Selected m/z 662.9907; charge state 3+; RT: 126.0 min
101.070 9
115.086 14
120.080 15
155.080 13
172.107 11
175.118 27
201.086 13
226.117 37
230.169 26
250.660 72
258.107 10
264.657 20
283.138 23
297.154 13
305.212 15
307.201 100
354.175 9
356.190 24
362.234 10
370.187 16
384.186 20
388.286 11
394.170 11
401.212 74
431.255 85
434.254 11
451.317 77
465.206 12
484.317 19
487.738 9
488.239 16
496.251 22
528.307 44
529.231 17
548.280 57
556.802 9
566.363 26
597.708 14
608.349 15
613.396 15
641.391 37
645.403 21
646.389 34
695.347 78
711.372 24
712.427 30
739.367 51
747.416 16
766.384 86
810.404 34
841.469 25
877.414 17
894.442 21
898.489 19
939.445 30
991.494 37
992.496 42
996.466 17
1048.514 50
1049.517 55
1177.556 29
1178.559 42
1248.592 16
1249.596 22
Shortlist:
  [TMTpro]-GS[Phospho]PLAEGPQAFFPER | 99%
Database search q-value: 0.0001
Assignments: 766.384 y6, 431.255 b2-H3PO4, 695.347 y5, 401.212 y3, 548.280 y4, 1049.517 y9 M+1, 739.367 b4, 1048.514 y9, 528.307 b3-H3PO4, 992.496 y8 M+1, 991.494 y8, 226.117 int PQ, 641.391 b4-H3PO4, 810.404 b5, 939.445 b6, 712.427 b5-H3PO4, 1177.556 y10, 175.118 y1, 841.469 b6-H3PO4, 711.372 a4, 283.138 int GPQ, 1249.596 y11 M+1, 496.251 y8 2+, 894.442 y7, 384.186 y3-NH3, 898.489 b7-H3PO4, 877.414 y7-NH3, 996.466 b7, 529.231 b2, 1248.592 y11, 305.212 intact tag, 120.080 Imm-F, 155.080 int GP, 201.086 int AE, 297.154 int PQA, 258.107 int AEG, 362.234 b1, 487.738 y8-NH3 2+, 101.070 Imm-Q, 354.175 int GPQA

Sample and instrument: Phosphoproteomics runs (pSer/pThr/pTyr) of TMT-labelled multiplexed samples, acquired in several TMT batches, each fractionated before LC-MS. Conditions of this sample: fraction: 7. Protein digestion was performed with trypsin. These are HCD spectra.